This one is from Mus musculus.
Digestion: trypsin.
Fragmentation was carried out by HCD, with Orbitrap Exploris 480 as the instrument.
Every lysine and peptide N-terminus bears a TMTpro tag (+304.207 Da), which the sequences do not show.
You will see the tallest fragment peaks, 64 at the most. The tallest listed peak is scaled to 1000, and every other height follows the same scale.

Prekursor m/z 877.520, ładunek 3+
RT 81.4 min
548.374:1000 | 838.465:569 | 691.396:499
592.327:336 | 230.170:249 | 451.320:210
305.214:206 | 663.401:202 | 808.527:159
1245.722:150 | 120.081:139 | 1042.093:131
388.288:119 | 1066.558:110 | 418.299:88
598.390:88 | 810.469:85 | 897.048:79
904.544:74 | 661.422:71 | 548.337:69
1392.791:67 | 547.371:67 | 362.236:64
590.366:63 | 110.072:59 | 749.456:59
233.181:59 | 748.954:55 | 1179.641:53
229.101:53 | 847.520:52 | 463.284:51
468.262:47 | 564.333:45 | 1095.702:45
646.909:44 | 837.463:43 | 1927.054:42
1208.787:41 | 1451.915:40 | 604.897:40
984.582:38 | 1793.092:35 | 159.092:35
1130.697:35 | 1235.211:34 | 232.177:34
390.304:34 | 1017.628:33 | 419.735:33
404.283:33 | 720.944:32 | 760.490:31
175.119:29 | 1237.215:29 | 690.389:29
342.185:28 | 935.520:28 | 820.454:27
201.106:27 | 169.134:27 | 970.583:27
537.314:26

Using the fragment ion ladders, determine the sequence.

A neutral mass of 2629.538 Da follows from the precursor at m/z 877.520 with charge 3+.

From a start of water plus a proton (19.018), the y ions read from the C-terminal end:
y1 451.320: +432.302 = K(+304.21)
y2 548.374: +97.054 = P
y3 663.401: +115.027 = D
y4 1095.702: +432.301 = K(+304.21)
y5 1208.787: +113.085 = L/I
y(n) 1451.915: +243.128 = a gap, perhaps R + S
y(n) 1793.092: +341.177 = unidentified residues
From: last y ion; to: whole peptide (MH+); difference: 837.45 = unidentified residues

Start at 1.007 (a proton) and follow the b series from the N-terminus:
b1 362.236: +361.229 = G with the terminal +304.21
b2 463.284: +101.048 = T
b3 592.327: +129.043 = E
b4 691.396: +99.069 = V
b5 838.465: +147.069 = F
b6 935.520: +97.055 = P
b7 1066.558: +131.038 = M
b8 1179.641: +113.083 = L/I

Reading, N- to C-terminus: GTEVFPML[243.128]LKDPK (unresolved stretches are given as masses). Leu and Ile weigh the same, so both are written L.

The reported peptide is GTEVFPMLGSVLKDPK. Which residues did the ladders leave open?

The gap of 243.128 is GSV, calculated 243.122.
Whole peptide: calculated 2629.533 Da, measured 2629.538.

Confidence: 0.99
Peak assignments: 451.320: y1+; 548.374: y2+; 663.401: y3+; 1095.702: y4+; 1208.787: y5+; 604.897: y5++; 1451.915: y8+; 1793.092: y11+; 897.048: y11++; 970.583: y12++; 362.236: b1+; 463.284: b2+; 592.327: b3+; 691.396: b4+; 838.465: b5+; 935.520: b6+; 1066.558: b7+; 1179.641: b8+; 984.582: b13++; 1042.093: b14++; 820.454: b5-H2O+; 564.333: a3+; 810.469: a5+; 201.106: int. PM-CO; 229.101: int. PM; 342.185: int. PML; 548.337: int. KD; 661.422: int. LKD; 760.490: int. VLKD; 120.081: F immonium; 305.214: whole tag